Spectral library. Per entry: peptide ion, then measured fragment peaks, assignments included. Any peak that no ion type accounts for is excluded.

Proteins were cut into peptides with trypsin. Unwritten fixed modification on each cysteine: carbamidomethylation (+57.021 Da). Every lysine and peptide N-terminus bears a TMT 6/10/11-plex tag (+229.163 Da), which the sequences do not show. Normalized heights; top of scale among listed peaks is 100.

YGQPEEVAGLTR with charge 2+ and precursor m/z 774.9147
136.075 6 immonium Y
143.117 8 internal VA-28
157.108 3 y1-18
158.092 18 y1-17
171.111 4 internal VA
175.117 100 y1
199.107 6 internal PE-28
215.139 4 internal LT
227.101 8 internal PE
230.169 81 intact tag
242.150 3 internal AGL
259.138 11 y2-17
272.158 3 internal GLT
356.141 7 internal PEE
365.236 6 a1
372.226 5 y3-17
393.232 17 b1
429.242 3 y4-17
450.254 12 b2
550.318 17 a3
578.311 42 b3
616.375 15 y6
745.416 10 y7
765.906 16 precursor-18(2+)
804.408 15 b5
905.450 3 a6
933.448 22 b6
953.494 3 y9-18
954.493 3 y9-17
971.512 39 y9
1032.517 7 b7
1099.576 6 y10
1103.556 6 b8
1156.596 13 y11
1160.575 11 b9
1273.659 7 b10
P(correct): 0.99